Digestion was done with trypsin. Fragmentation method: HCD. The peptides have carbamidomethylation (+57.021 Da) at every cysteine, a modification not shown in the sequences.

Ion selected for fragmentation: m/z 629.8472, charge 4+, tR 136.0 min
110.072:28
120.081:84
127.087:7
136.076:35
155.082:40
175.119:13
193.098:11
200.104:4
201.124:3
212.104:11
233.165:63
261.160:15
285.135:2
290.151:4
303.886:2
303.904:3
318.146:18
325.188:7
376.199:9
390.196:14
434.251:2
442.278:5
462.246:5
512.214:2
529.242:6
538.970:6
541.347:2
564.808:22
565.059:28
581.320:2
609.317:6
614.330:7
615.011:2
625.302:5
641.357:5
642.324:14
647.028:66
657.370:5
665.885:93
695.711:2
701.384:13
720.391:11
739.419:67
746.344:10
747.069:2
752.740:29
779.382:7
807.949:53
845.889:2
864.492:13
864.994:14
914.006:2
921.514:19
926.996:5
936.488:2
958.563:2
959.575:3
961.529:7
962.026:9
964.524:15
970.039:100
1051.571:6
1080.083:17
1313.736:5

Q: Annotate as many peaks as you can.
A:
- 175.119: y1 +R
- 442.278: y4 +GPI
- 541.347: y5 +V
- 964.524: y8 +PYY
- 665.885: y11^2 +PLR
- 739.419: y12^2 +F
- 807.949: y13^2 +H
- 538.970: y13^3
- 864.492: y14^2 +L
- 921.514: y15^2 +N
- 970.039: y16^2 +P
- 647.028: y16^3
- 1051.571: y17^2 +Y
- 701.384: y17^3
- 1080.083: y18^2 +G
- 720.391: y18^3
- 752.740: y19^3 +P
- 564.808: y19^4
- 261.160: b2 +LF
- 1313.736: y11-NH3
- 657.370: y11-NH3^2
- 961.529: y16-NH3^2
- 233.165: a2
- 127.087: PG-CO internal
- 155.082: PG internal
- 212.104: PN internal
- 285.135: HF internal
- 318.146: PGY internal
- 325.188: PNL internal
- 462.246: PNLH internal
- 529.242: PGYPN internal
- 609.317: PNLHF internal
- 642.324: PGYPNL internal
- 110.072: H immonium
- 120.081: F immonium
- 136.076: Y immonium
- 565.059: y19^4 isotope
- 864.994: y14^2 isotope
- 962.026: y16-NH3^2 isotope

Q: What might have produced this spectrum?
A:
1. LFPGYPNLHFPLRPYYVGPIR [99%]